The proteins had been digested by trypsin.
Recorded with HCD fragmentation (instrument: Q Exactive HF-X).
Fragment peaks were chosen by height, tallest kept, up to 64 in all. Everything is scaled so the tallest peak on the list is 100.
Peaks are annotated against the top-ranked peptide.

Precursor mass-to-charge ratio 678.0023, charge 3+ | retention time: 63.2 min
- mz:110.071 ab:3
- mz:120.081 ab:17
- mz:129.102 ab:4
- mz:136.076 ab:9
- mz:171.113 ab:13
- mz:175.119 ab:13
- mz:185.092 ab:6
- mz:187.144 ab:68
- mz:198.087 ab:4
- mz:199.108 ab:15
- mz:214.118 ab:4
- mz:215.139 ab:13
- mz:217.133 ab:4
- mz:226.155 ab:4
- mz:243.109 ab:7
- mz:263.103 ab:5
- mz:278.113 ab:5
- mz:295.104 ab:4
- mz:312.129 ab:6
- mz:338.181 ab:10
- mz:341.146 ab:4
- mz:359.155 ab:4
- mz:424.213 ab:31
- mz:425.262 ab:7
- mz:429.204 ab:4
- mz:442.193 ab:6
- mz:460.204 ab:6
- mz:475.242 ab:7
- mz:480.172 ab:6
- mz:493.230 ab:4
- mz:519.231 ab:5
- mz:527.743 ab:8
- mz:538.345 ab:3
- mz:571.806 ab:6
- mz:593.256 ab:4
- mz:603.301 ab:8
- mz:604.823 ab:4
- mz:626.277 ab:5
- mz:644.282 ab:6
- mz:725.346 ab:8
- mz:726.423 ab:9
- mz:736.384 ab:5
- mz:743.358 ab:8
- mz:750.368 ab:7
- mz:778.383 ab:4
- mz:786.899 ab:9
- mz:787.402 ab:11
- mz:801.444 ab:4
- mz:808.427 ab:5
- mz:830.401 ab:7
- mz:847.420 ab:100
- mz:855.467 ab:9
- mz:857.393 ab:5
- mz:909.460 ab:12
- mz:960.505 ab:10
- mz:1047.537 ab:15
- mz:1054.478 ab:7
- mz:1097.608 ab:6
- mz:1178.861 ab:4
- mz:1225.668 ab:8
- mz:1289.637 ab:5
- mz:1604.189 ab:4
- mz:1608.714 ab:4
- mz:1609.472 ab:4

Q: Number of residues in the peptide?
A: Residue count: 18.

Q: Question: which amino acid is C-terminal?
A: R (arginine).

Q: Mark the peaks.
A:
y1 +R 175.12
y2 +Y 338.18
y3 +H 475.24
y4 +Q 603.30
y5 +F 750.37
y6 +P 847.42
y6++ 424.21
y7 +L 960.51
y8 +S 1047.54
y10 +NQ 1289.64
y13++ +PSV 786.90
b2 +TP 199.11
b5 +SSS 460.20
b7 +PS 644.28
b8 +V 743.36
b9 +N 857.39
y13-NH3++ 778.38
b5-H2O 442.19
b7-H2O 626.28
b8-H2O 725.35
b11-H2O 1054.48
a2 171.11
PS internal 185.09
VN internal 214.12
NQ internal 243.11
PSSS internal 359.16
immonium H 110.07
immonium F 120.08
immonium Y 136.08
y13++ 13C 787.40

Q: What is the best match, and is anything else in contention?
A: TPSSSPSVNQSLPFQHYR, probability 98%

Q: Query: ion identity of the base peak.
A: m/z: 847.420 | Ion: y6 | Description: the last 6 residues (PFQHYR), charge 1+

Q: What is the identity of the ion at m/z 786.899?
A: m/z 786.899 is labelled y13++, which refers to the last 13 residues (PSVNQSLPFQHYR), charge 2+.

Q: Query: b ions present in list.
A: b2, b5, b7, b8 and b9.

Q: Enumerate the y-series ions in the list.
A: y1, y2, y3, y4, y5, y6, y7, y8, y10 and y13.